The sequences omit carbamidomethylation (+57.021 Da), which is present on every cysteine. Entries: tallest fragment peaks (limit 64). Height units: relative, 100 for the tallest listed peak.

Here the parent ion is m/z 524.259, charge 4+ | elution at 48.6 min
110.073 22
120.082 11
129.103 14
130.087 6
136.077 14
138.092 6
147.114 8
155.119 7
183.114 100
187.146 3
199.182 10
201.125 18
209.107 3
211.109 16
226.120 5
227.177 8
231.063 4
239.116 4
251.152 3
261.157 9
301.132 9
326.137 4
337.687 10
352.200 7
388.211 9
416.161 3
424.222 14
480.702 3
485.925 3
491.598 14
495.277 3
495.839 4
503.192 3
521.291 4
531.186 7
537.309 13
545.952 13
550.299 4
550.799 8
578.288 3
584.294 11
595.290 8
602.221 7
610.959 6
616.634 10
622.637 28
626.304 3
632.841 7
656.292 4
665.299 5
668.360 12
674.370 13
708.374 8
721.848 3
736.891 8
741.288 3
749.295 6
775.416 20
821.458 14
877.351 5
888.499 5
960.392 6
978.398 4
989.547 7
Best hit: EVDDYHAFQTLTHIYNK (secure)
Formula: C95H136N24O30
Observed mass: 2093.007 Da
Order taken from the database: E1-V2, F8-Q9
Ion assignments: 147.114 -> y1, 261.157 -> y2, 424.222 -> y3, 537.309 -> y4, 674.370 -> y5, 337.687 -> y5++, 775.416 -> y6, 388.211 -> y6++, 888.499 -> y7, 989.547 -> y8, 495.277 -> y8++, 632.841 -> y10++, 668.360 -> y11++, 736.891 -> y12++, 491.598 -> y12+++, 545.952 -> y13+++, 584.294 -> y14+++, 622.637 -> y15+++, 129.103 -> y1-H2O, 130.087 -> y1-NH3, 550.299 -> y9-H2O++, 550.799 -> y9-NH3++, 211.109 -> b2-H2O, 326.137 -> b3-H2O, 741.288 -> b6-H2O, 201.125 -> a2, 209.107 -> internal-HA, 231.063 -> internal-DD, 239.116 -> internal-TH, 251.152 -> internal-HI, 301.132 -> internal-YH, 352.200 -> internal-LTH, 416.161 -> internal-DYH, 531.186 -> internal-DDYH, 110.073 -> imm H, 120.082 -> imm F, 136.077 -> imm Y

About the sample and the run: Species: Homo sapiens. MS/MS fragmentation: HCD.